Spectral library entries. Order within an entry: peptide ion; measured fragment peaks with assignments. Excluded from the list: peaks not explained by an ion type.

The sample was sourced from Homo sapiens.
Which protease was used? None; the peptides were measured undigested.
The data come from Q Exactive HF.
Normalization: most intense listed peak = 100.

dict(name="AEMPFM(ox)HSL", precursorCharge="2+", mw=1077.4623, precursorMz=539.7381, peakList=[
    (747.352, 100, "y6"),
    (878.393, 40, "y7"),
    (201.088, 38, "b2"),
    (173.093, 15, "a2"),
    (683.354, 12, "y6-64"),
    (120.081, 8, "immonium F"),
    (104.053, 6, "immonium M"),
    (616.257, 5, "internal PFM(ox)HS"),
    (729.341, 5, "y6-18"),
    (201.124, 4, "y2-18"),
    (356.194, 4, "y3"),
    (102.055, 4, "immonium E"),
    (132.102, 4, "y1"),
    (814.395, 4, "y7-64"),
    (110.072, 4, "immonium H"),
    (503.231, 3, "y4"),
    (650.299, 3, "y5"),
    (332.129, 2, "b3"),
    (392.165, 2, "internal PFM(ox)"),
    (860.387, 2, "y7-18"),
    (219.135, 2, "y2")
])
Estimated confidence: 0.99

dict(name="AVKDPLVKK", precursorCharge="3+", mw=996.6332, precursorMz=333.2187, peakList=[
    (129.103, 100, "y1-18"),
    (584.415, 61, "y5"),
    (414.236, 46, "b4"),
    (143.118, 40, "a2"),
    (374.277, 29, "y3"),
    (275.209, 28, "y2"),
    (228.171, 19, "internal VK"),
    (147.113, 19, "y1"),
    (487.362, 18, "y4"),
    (244.130, 17, "internal KD"),
    (699.442, 16, "y6"),
    (211.145, 16, "internal PL"),
    (183.150, 16, "internal PL-28"),
    (827.538, 13, "y7"),
    (130.087, 12, "y1-17"),
    (511.289, 11, "b5"),
    (396.225, 11, "b4-18"),
    (326.172, 10, "internal DPL"),
    (343.199, 9, "internal VKD"),
    (310.214, 9, "internal PLV"),
    (257.198, 8, "y2-18"),
    (199.108, 5, "b4-17^2"),
    (171.114, 5, "b2"),
    (258.182, 5, "y2-17"),
    (596.379, 5, "a6"),
    (425.241, 5, "internal DPLV"),
    (341.183, 4, "internal KDP"),
    (438.309, 4, "internal PLVK"),
    (810.511, 3, "y7-17"),
    (454.268, 3, "internal KDPL"),
    (681.432, 3, "y6-18"),
    (299.209, 3, "b3"),
    (426.273, 3, "b8^2"),
    (213.088, 3, "internal DP"),
    (493.278, 3, "b5-18"),
    (926.607, 3, "y8"),
    (624.373, 2, "b6"),
    (356.267, 2, "y3-18"),
    (350.225, 1, "y6^2"),
    (185.093, 1, "internal DP-28")
])
Estimated confidence: 0.99

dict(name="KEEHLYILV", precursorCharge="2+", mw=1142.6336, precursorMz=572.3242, peakList=[
    (913.481, 100, "b7"),
    (800.397, 60, "b6"),
    (1026.565, 32, "b8"),
    (885.486, 27, "a7"),
    (637.333, 16, "b5"),
    (231.171, 15, "y2"),
    (772.402, 11, "a6"),
    (998.570, 8, "a8"),
    (136.076, 5, "immonium Y"),
    (524.248, 3, "b4"),
    (118.087, 3, "y1"),
    (277.156, 2, "internal LY"),
    (227.176, 2, "internal IL"),
    (199.181, 2, "internal IL-28"),
    (896.462, 2, "b7-17"),
    (249.161, 2, "internal LY-28"),
    (609.338, 1, "a5"),
    (392.189, 1, "b6-17^2"),
    (782.386, 1, "b6-18"),
    (390.241, 1, "internal LYI"),
    (895.470, 1, "b7-18")
])
Estimated confidence: 0.99

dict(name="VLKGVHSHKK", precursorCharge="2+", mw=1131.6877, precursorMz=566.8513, peakList=[
    (1132.698, 100, "parent"),
    (920.545, 31, "y8"),
    (792.450, 15, "y7"),
    (1033.630, 10, "y9"),
    (986.592, 10, "b9"),
    (129.103, 8, "y1-18"),
    (774.440, 5, "y7-18"),
    (185.165, 4, "a2"),
    (636.360, 4, "y5"),
    (858.497, 3, "b8"),
    (499.300, 2, "y4"),
    (147.113, 2, "y1"),
    (634.406, 2, "b6"),
    (275.209, 2, "y2"),
    (213.161, 2, "b2"),
    (497.346, 1, "b5"),
    (451.771, 1, "y8-18^2"),
    (735.429, 1, "y6")
])
Estimated confidence: 0.99

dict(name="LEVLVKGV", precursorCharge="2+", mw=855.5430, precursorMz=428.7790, peakList=[
    (215.140, 100, "a2"),
    (243.135, 84, "b2"),
    (303.204, 79, "y3"),
    (614.426, 74, "y6"),
    (515.357, 41, "y5"),
    (402.273, 39, "y4"),
    (743.469, 29, "y7"),
    (342.203, 26, "b3"),
    (312.229, 12, "internal VLV"),
    (102.055, 9, "immonium E")
])
Estimated confidence: 0.95